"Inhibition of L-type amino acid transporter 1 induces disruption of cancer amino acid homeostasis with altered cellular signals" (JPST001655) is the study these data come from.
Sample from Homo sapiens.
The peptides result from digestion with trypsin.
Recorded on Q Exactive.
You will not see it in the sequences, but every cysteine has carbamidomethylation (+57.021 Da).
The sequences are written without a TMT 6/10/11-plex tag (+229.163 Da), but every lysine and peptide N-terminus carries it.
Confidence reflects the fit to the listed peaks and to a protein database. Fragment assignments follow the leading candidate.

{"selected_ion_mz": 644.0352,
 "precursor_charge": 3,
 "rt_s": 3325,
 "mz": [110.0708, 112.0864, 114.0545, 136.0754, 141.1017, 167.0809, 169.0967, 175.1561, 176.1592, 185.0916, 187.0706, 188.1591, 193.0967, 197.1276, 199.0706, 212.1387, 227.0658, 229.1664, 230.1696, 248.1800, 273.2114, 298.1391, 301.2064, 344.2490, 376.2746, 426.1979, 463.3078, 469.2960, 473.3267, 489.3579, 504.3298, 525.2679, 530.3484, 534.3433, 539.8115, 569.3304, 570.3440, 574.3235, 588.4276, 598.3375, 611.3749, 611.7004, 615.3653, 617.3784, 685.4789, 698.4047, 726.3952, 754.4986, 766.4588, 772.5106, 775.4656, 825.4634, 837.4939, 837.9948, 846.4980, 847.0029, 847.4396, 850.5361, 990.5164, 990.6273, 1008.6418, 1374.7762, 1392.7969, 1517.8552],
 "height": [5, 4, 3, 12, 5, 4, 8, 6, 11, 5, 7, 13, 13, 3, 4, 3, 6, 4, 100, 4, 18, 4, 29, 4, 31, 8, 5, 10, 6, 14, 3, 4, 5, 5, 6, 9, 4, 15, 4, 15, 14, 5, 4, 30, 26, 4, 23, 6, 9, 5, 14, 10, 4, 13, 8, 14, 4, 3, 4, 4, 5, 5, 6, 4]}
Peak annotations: y1 +K at 376.2746 | y2 +I at 489.3579 | y3 +V at 588.4276 | y4 +P at 685.4789 | b1 +A at 301.2064 | b3 +PA at 469.2960 | b4 +E at 598.3375 | b5 +Q at 726.3952 | b6 +V at 825.4634 | b8^2 +PR at 539.8115 | y5-H3PO4 at 754.4986 | y7-H3PO4^2 at 504.3298 | y12-H3PO4^2 at 766.4588 | b9-H3PO4^2 at 574.3235 | a1 at 273.2114 | a4 at 570.3440 | a5 at 698.4047 | prec-H3PO4^3 at 611.3749 | internal PAE at 298.1391 | internal PAEQ at 426.1979 | internal PAEQV at 525.2679 | immonium R-NH3 at 112.0864 | intact tag at 230.1696
Proposed sequence: APAEQVPRS(+79.97)PVIK
Conf.: firm
Runners-up: n/a
Explained intensity: 56%
Backbone bonds with an ion: 10 of 12
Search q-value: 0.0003
Protein: PWWP domain-containing protein 2B (PWWP2B, Q6NUJ5)
Organism: Homo sapiens